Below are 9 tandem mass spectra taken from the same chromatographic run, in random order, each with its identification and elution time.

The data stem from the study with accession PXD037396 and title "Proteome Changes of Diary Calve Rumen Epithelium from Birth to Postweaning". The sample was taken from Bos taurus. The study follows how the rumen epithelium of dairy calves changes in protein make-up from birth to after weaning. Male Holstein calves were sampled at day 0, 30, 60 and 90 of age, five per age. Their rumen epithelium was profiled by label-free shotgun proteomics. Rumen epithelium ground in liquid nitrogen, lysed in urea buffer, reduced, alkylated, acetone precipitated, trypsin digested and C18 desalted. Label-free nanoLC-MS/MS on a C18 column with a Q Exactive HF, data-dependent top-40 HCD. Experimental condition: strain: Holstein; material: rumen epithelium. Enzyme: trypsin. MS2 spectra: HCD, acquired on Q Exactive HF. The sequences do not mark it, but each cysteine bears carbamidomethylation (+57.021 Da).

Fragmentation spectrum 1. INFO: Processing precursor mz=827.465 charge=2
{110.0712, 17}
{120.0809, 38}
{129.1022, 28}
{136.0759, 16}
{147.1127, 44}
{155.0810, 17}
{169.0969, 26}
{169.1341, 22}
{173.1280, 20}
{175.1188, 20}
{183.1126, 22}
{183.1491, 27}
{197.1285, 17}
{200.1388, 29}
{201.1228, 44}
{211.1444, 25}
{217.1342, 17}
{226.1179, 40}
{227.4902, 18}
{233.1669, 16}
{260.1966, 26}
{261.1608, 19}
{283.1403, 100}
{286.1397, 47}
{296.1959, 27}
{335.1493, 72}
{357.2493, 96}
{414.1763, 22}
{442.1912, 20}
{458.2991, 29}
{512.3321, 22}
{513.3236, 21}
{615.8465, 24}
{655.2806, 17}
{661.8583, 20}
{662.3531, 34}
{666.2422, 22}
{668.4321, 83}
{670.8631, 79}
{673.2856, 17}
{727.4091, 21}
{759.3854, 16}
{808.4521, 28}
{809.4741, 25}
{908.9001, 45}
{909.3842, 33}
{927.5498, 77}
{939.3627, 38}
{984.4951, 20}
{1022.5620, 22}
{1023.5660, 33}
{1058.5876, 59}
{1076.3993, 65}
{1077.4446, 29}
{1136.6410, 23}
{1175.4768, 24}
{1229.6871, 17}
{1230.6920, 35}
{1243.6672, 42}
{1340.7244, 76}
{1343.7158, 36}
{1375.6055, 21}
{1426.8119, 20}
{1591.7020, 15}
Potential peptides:
  ISLPGQMTGTPITPLK: almost certain
Assignments:
  147.1127 y1 +K
  260.1966 y2 +L
  357.2493 y3 +P
  458.2991 y4 +T
  668.4321 y6 +PI
  927.5498 y9 +TGT
  1058.5876 y10 +M
  1243.6672 y12 +GQ
  1340.7244 y13 +P
  670.8631 y13++
  727.4091 y14++ +L
  201.1228 b2 +IS
  129.1022 y1-H2O
  809.4741 y8-NH3
  661.8583 y13-H2O++
  662.3531 y13-NH3++
  183.1126 b2-H2O
  296.1959 b3-H2O
  173.1280 a2
  283.1403 internal PGQ
Eluted at 46.8 min

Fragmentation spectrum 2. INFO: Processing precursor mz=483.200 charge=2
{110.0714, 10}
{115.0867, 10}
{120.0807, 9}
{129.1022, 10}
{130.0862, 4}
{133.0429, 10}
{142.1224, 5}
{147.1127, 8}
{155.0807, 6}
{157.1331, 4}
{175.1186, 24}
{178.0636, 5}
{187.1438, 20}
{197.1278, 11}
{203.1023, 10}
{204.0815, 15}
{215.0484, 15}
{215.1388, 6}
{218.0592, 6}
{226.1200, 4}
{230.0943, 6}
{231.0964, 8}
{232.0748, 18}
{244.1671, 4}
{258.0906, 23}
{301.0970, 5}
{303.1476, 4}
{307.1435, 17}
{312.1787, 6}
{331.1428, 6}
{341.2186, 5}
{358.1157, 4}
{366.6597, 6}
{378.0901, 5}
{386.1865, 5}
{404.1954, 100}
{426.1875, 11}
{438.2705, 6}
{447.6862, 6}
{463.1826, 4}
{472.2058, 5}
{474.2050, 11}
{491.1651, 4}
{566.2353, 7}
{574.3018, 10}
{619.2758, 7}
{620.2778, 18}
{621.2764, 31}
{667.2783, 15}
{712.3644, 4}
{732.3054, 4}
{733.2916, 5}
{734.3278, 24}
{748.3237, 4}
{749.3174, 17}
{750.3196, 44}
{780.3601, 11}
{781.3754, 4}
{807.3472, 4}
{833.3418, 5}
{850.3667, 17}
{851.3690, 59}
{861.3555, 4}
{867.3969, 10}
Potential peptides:
  ACCGIPCK: almost certain
Assignments:
  147.1127 y1 +K
  307.1435 y2 +C
  404.1954 y3 +P
  574.3018 y5 +GI
  734.3278 y6 +C
  447.6862 y7++ +C
  232.0748 b2 +AC
  129.1022 y1-H2O
  130.0862 y1-NH3
  386.1865 y3-H2O
  204.0815 a2
  331.1428 internal CGI
  378.0901 internal CCG
  133.0429 Imm-C(cam)
Eluted at 11.2 min

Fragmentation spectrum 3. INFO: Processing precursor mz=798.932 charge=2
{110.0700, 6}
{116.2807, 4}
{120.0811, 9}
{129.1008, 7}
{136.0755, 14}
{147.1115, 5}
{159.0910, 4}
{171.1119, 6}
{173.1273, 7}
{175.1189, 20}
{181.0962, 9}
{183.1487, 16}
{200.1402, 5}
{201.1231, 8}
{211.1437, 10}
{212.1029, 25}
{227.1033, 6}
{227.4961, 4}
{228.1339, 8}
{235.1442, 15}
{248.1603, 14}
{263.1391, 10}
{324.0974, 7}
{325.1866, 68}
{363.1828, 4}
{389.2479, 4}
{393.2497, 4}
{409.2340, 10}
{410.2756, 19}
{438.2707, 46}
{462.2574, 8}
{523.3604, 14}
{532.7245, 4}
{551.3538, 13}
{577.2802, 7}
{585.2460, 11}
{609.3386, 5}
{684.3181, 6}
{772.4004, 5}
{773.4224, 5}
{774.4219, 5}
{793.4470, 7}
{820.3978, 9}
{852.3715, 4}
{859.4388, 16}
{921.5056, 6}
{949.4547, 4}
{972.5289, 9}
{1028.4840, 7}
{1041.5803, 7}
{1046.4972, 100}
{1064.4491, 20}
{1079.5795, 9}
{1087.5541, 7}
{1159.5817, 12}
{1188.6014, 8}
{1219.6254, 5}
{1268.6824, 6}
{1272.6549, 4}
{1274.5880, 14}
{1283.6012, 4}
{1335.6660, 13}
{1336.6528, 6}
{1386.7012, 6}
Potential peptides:
  IPNLLPEGSVDVDTK: almost certain
Assignments:
  147.1115 y1 +K
  248.1603 y2 +T
  363.1828 y3 +D
  462.2574 y4 +V
  577.2802 y5 +D
  820.3978 y8 +GSV
  949.4547 y9 +E
  1046.4972 y10 +P
  1159.5817 y11 +L
  1272.6549 y12 +L
  1386.7012 y13 +N
  211.1437 b2 +IP
  325.1866 b3 +N
  438.2707 b4 +L
  551.3538 b5 +L
  921.5056 b9
  129.1008 y1-H2O
  1028.4840 y10-H2O
  183.1487 a2
  410.2756 a4
  523.3604 a5
  200.1402 internal NL-CO
  212.1029 internal PN
  227.1033 internal PE
  228.1339 internal NL
  585.2460 internal PEGSVD
Eluted at 43.7 min

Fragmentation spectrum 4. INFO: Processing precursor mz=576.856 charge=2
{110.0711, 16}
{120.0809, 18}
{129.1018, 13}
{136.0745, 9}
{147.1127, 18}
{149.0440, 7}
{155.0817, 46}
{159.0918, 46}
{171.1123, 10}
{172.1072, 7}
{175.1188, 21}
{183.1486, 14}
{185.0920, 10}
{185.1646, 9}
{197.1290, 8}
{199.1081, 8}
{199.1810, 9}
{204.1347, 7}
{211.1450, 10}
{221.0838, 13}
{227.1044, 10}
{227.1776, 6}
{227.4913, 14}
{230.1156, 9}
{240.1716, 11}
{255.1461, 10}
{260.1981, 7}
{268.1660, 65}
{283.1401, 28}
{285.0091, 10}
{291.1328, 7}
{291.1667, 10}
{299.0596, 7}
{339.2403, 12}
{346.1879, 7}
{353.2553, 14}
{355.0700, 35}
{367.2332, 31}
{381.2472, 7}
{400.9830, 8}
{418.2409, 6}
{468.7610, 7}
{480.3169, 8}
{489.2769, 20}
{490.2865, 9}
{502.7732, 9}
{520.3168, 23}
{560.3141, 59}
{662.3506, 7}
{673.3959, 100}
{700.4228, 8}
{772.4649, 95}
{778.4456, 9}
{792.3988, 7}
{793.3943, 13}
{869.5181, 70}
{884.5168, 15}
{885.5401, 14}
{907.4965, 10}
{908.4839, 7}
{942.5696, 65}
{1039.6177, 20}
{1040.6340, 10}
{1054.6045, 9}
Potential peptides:
  IPGIVIAASGVR: almost certain
Assignments:
  175.1188 y1 +R
  418.2409 y4 +SGV
  489.2769 y5 +A
  560.3141 y6 +A
  673.3959 y7 +I
  772.4649 y8 +V
  885.5401 y9 +I
  942.5696 y10 +G
  1039.6177 y11 +P
  520.3168 y11++
  211.1450 b2 +IP
  268.1660 b3 +G
  381.2472 b4 +I
  480.3169 b5 +V
  183.1486 a2
  240.1716 a3
  353.2553 a4
  155.0817 internal PG
  171.1123 internal GI
  367.2332 internal PGIV
Eluted at 41.0 min

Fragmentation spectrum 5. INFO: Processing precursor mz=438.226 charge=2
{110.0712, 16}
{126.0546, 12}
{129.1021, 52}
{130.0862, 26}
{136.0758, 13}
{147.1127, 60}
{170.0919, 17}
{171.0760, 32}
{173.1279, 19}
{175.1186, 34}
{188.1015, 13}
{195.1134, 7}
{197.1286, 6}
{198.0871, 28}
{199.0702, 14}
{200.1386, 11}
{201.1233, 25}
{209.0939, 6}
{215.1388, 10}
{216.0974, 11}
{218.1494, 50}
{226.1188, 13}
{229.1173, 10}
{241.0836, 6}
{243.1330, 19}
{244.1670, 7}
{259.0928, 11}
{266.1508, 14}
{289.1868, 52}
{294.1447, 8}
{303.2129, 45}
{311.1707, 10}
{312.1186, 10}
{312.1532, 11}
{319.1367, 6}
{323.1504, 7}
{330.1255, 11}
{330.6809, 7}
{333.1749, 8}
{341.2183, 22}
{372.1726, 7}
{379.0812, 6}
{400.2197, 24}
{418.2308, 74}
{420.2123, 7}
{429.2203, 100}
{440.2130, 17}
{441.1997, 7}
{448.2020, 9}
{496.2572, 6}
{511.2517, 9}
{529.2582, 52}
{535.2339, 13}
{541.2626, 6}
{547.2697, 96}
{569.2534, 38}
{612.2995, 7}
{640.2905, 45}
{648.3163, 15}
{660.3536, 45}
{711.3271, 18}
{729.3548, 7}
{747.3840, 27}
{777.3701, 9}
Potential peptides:
  QSLEEAAK: almost certain
Assignments:
  147.1127 y1 +K
  218.1494 y2 +A
  289.1868 y3 +A
  418.2308 y4 +E
  547.2697 y5 +E
  660.3536 y6 +L
  330.6809 y6++
  747.3840 y7 +S
  216.0974 b2 +QS
  129.1021 y1-H2O
  130.0862 y1-NH3
  200.1386 y2-H2O
  201.1233 y2-NH3
  400.2197 y4-H2O
  529.2582 y5-H2O
  198.0871 b2-H2O
  199.0702 b2-NH3
  311.1707 b3-H2O
  312.1532 b3-NH3
  440.2130 b4-H2O
  441.1997 b4-NH3
  569.2534 b5-H2O
  640.2905 b6-H2O
  711.3271 b7-H2O
  188.1015 a2
  429.2203 precursor-H2O++
  215.1388 internal LE-CO
  241.0836 internal EE-H2O
  243.1330 internal LE
  259.0928 internal EE
  372.1726 internal LEE
Eluted at 9.8 min

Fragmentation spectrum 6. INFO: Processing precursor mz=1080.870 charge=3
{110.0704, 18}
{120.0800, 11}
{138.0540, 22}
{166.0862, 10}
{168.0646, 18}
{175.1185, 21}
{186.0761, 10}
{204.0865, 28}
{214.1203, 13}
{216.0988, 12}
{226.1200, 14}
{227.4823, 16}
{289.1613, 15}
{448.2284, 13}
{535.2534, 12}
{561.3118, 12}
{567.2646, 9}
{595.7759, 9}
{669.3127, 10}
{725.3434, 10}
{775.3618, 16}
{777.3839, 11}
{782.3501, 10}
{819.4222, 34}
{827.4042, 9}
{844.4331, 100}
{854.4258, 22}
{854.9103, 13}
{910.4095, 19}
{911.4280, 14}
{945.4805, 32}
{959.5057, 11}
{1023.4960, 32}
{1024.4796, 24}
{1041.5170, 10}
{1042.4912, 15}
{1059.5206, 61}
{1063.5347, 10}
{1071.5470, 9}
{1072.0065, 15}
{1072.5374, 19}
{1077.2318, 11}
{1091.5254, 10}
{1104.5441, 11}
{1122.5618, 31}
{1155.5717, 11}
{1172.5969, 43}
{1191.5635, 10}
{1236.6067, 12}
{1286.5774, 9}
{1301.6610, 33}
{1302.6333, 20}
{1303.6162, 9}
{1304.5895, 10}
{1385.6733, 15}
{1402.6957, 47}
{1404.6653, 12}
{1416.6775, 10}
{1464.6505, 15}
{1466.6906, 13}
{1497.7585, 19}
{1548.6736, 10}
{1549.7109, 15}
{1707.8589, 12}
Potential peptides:
  VM(ox)PHTEAQIVNTETGTLTELNTPGELCIR: almost certain
Assignments:
  175.1185 y1 +R
  448.2284 y3 +CI
  561.3118 y4 +L
  844.4331 y7 +PGE
  945.4805 y8 +T
  1059.5206 y9 +N
  1172.5969 y10 +L
  1301.6610 y11 +E
  1402.6957 y12 +T
  1497.7585 y27++
  782.3501 b7
  910.4095 b8 +Q
  1023.4960 b9 +I
  1122.5618 b10 +V
  1236.6067 b11 +N
  1466.6906 b13 +TE
  1091.5254 b20++
  827.4042 y7-NH3
  1041.5170 y9-H2O
  1042.4912 y9-NH3
  1155.5717 y10-NH3
  1385.6733 y12-NH3
  1104.5441 b10-H2O
  725.3434 b13-NH3++
  1549.7109 b14-H2O
  775.3618 b14-H2O++
  911.4280 b17-NH3++
  214.1203 internal VN
  216.0988 internal NT
  110.0704 Imm-H
Eluted at 48.1 min

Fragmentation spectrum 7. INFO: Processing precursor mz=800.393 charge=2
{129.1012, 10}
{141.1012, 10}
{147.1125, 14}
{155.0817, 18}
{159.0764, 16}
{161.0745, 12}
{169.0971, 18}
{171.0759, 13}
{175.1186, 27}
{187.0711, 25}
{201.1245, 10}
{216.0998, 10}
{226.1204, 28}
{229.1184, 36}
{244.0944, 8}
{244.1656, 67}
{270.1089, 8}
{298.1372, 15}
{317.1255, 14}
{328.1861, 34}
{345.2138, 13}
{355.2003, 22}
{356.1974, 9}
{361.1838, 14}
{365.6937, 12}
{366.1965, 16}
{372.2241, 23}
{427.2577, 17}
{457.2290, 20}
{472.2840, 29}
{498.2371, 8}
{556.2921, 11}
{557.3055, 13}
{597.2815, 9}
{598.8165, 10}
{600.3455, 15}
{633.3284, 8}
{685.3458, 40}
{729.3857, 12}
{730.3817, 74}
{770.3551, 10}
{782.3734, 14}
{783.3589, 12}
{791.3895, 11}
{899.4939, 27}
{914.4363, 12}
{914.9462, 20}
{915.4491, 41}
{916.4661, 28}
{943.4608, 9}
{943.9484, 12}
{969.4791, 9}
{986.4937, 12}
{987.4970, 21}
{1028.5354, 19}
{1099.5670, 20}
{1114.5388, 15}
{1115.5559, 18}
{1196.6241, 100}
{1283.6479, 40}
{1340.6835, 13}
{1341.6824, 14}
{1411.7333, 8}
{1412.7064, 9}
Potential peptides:
  GMQSPAEVAEQPTVR: almost certain
Assignments:
  175.1186 y1 +R
  472.2840 y4 +PTV
  600.3455 y5 +Q
  729.3857 y6 +E
  899.4939 y8 +VA
  1028.5354 y9 +E
  1099.5670 y10 +A
  1196.6241 y11 +P
  598.8165 y11++
  1283.6479 y12 +S
  317.1255 b3 +GMQ
  633.3284 y12-H2O++
  161.0745 a2
  791.3895 precursor-H2O++
  298.1372 internal PAE
Eluted at 24.0 min

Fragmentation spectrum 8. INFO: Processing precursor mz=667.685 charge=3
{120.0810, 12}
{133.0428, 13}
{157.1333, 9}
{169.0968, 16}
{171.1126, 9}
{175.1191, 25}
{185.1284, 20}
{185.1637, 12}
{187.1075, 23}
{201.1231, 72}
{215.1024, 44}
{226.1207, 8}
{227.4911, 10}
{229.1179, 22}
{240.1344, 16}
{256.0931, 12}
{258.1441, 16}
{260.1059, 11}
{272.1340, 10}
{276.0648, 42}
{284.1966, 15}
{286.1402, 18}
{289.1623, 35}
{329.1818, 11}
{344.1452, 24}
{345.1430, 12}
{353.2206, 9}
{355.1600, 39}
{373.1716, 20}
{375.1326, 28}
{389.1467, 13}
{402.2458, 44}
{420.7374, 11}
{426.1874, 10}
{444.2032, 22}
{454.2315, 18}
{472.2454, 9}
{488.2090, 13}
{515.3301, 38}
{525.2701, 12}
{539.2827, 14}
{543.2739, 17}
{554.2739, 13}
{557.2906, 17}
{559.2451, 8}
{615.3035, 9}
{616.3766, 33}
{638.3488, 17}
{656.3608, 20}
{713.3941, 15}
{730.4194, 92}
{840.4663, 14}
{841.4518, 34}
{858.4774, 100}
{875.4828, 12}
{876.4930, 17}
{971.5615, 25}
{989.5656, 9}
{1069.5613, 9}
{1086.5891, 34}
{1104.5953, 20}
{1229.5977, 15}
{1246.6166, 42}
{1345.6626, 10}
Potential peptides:
  VDASVALVCDIQNTLINR: almost certain
Assignments:
  175.1191 y1 +R
  289.1623 y2 +N
  402.2458 y3 +I
  515.3301 y4 +L
  616.3766 y5 +T
  730.4194 y6 +N
  858.4774 y7 +Q
  971.5615 y8 +I
  1086.5891 y9 +D
  1246.6166 y10 +C
  215.1024 b2 +VD
  286.1402 b3 +A
  373.1716 b4 +S
  543.2739 b6 +VA
  656.3608 b7 +L
  272.1340 y2-NH3
  713.3941 y6-NH3
  840.4663 y7-H2O
  841.4518 y7-NH3
  420.7374 y7-H2O++
  1069.5613 y9-NH3
  1229.5977 y10-NH3
  615.3035 y10-NH3++
  355.1600 b4-H2O
  454.2315 b5-H2O
  525.2701 b6-H2O
  638.3488 b7-H2O
  187.1075 a2
  258.1441 a3
  157.1333 internal AL-CO
  171.1126 internal VA
  185.1284 internal AL
  201.1231 internal DI-CO
  229.1179 internal DI
  260.1059 internal VC
  276.0648 internal CD
  284.1966 internal VAL
  329.1818 internal NTL
  375.1326 internal VCD
  389.1467 internal CDI
  133.0428 Imm-C(cam)
Eluted at 54.5 min

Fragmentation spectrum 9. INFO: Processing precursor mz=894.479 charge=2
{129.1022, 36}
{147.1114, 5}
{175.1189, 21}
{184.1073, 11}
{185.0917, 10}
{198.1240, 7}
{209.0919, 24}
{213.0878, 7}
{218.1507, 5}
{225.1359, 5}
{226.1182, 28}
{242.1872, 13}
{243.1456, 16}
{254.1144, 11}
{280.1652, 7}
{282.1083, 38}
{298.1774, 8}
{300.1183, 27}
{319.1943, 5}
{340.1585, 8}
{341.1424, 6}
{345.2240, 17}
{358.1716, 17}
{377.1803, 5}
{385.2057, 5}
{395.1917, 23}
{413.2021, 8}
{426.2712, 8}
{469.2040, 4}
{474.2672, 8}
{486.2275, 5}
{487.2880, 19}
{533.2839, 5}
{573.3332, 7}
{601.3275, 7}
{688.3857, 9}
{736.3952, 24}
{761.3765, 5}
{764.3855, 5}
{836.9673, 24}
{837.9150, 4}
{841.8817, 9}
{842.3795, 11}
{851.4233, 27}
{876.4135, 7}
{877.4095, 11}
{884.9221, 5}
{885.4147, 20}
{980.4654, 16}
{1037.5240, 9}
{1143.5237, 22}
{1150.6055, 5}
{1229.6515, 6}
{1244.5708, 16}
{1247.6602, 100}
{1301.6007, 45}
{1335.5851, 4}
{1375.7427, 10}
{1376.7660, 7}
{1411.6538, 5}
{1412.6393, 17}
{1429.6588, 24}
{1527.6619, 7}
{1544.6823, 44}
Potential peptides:
  DPSLKPLSVSYNPATAK: almost certain
Assignments:
  147.1114 y1 +K
  218.1507 y2 +A
  319.1943 y3 +T
  487.2880 y5 +PA
  601.3275 y6 +N
  764.3855 y7 +Y
  851.4233 y8 +S
  1037.5240 y10 +SV
  1150.6055 y11 +L
  1247.6602 y12 +P
  1375.7427 y13 +K
  688.3857 y13++
  836.9673 y16++ +PSL
  213.0878 b2 +DP
  300.1183 b3 +S
  413.2021 b4 +L
  129.1022 y1-H2O
  1229.6515 y12-H2O
  282.1083 b3-H2O
  395.1917 b4-H2O
  185.0917 a2
  385.2057 a4
  280.1652 internal PSL-H2O
  298.1774 internal PSL
  426.2712 internal PSLK
Probably co-isolated: NKDQGTYEDYVEGLR, charge 2, m/z 893.92; its peaks: y1 175.1189, b2 243.1456, y3 345.2240, b3 358.1716, y4 474.2672, b4 486.2275, y5 573.3332, y6 736.3952, y8 980.4654, y9 1143.5237, y10 1244.5708, y11 1301.6007, y12 1429.6588, y13 1544.6823
Eluted at 33.3 min